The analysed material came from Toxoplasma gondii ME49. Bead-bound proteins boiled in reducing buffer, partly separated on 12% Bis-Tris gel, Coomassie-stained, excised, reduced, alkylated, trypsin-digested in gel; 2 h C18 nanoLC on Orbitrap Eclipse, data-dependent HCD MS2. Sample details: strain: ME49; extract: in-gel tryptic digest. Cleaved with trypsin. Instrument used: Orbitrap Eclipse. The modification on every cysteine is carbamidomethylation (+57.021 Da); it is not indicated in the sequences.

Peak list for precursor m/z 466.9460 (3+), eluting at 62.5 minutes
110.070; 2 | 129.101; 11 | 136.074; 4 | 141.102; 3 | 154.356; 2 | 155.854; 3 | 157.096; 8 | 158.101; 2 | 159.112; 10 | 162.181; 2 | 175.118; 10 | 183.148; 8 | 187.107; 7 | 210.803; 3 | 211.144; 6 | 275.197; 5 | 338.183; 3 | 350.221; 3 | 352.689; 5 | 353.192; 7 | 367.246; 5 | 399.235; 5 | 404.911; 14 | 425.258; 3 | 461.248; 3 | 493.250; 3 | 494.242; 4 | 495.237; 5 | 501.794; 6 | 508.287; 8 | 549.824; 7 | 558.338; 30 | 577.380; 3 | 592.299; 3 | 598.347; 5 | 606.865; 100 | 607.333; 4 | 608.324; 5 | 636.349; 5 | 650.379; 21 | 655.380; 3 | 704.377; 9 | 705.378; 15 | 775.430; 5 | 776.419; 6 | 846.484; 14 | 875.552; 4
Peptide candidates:
  VSPLRPLQGLYR, almost certain
Modified residues: none
Formula: C64H107N19O16
Monoisotopic mass: 1397.8143 Da
Precursor error: +1.3 ppm
Matched intensity: 67%
Bond coverage: 9 of 11
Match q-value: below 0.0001
Species: Toxoplasma gondii
Assignments: y1 = 175.12 | y2 = 338.18 | y4 = 508.29 | y5 = 636.35 | y7 = 846.48 | y8²⁺ = 501.79 | y9²⁺ = 558.34 | y10²⁺ = 606.87 | y10³⁺ = 404.91 | y11²⁺ = 650.38 | b2 = 187.11 | y9-NH3²⁺ = 549.82 | y10-NH3²⁺ = 598.35 | a2 = 159.11 | int PL-CO = 183.15 | int PL = 211.14 | int PLR = 367.25 | int PLRPL = 577.38 | Y immonium = 136.07